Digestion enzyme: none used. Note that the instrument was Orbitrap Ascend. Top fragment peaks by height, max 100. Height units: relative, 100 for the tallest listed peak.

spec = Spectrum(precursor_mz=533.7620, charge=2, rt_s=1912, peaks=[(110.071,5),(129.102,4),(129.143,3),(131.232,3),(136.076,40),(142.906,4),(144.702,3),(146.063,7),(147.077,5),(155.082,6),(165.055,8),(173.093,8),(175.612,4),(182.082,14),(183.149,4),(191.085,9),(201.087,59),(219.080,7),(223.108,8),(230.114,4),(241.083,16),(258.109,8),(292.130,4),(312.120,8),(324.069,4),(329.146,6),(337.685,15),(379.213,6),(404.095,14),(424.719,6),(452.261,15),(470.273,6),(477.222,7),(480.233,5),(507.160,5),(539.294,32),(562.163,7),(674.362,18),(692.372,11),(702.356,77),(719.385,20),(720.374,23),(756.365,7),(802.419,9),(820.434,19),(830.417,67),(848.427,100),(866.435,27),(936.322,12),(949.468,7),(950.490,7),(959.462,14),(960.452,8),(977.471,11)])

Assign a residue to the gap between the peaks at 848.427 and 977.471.
The step is 129.044; glutamate (E) has residue mass 129.043 and matches it.

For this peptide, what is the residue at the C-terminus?
A, that is, alanine.

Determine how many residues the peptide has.
9 residues.

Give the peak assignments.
[(866.435, "y7"), (201.087, "b2"), (470.273, "b4"), (720.374, "b6"), (848.427, "b7"), (424.719, "b7++"), (977.471, "b8"), (329.146, "y3-H2O"), (452.261, "b4-H2O"), (539.294, "b5-H2O"), (702.356, "b6-H2O"), (830.417, "b7-H2O"), (959.462, "b8-H2O"), (960.452, "b8-NH3"), (480.233, "b8-H2O++"), (173.093, "a2"), (692.372, "a6"), (820.434, "a7"), (230.114, "internal QE-CO"), (258.109, "internal QE"), (292.130, "internal YQ"), (136.076, "Y immonium")]

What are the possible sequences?
EALRSYQEA - 99%

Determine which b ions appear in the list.
b2, b4, b6, b7 and b8.

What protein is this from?
Phosphopantothenate--cysteine ligase (PPCS, Q9HAB8), residues 130 to 138.

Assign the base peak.
The peak at m/z 848.427 comes from b7, that is, the first 7 residues (EALRSYQ), charge 1+.

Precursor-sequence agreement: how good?
The computed m/z is 533.7618; the error is therefore +0.3 ppm.